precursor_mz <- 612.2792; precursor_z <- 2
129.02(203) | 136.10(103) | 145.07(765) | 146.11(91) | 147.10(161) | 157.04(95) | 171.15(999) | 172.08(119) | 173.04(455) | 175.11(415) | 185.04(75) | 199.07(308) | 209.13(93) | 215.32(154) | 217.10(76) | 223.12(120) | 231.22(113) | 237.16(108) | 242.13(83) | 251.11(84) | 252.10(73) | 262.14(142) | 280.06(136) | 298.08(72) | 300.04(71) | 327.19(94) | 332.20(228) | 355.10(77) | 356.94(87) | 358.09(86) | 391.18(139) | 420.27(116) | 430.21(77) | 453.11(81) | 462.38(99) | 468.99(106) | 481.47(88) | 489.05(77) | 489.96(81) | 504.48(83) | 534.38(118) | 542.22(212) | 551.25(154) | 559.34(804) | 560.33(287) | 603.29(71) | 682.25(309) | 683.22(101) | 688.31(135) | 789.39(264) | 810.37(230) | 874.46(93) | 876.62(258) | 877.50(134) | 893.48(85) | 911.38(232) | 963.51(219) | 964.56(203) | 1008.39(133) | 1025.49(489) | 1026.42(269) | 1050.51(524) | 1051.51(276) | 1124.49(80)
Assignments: 175.11 [y1+] | 391.18 [y3+] | 551.25 [y4+] | 682.25 [y5+] | 810.37 [y6+] | 911.38 [y7+] | 1025.49 [y8+] | 1124.49 [y9+] | 199.07 [b2+] | 542.22 [b5+] | 157.04 [y1-H2O+] | 1008.39 [y8-NH3+] | 171.15 [a2+] | 603.29 [precursor-H2O++] | 683.22 [y5+ 13C] | 1026.42 [y8+ 13C]
Match: VVNTQMC[Carbamidomethyl]SER
Confidence: confident
Modifications: carbamidomethylation on C7; Monoisotopic mass: 1222.5434 Da; Precursor mass error: +0.3 ppm; Intensity explained: 34%; Backbone bonds with an ion: 8 of 9; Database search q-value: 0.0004; From protein: 5-azacytidine induced gene 1 (Predicted), isoform CRA_a (Cep131, A6HLA8)

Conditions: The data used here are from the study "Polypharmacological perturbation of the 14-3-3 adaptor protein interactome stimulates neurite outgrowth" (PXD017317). Sample source (organism): Rattus norvegicus. Sample conditions: material: cortical neuron lysate; time: 7 days in vitro; extract: GST-14-3-3 epsilon pull-down. Proteolysis was carried out with trypsin. Data acquired on Orbitrap Fusion. MS2 resolution: low (0.5 m/z tolerance).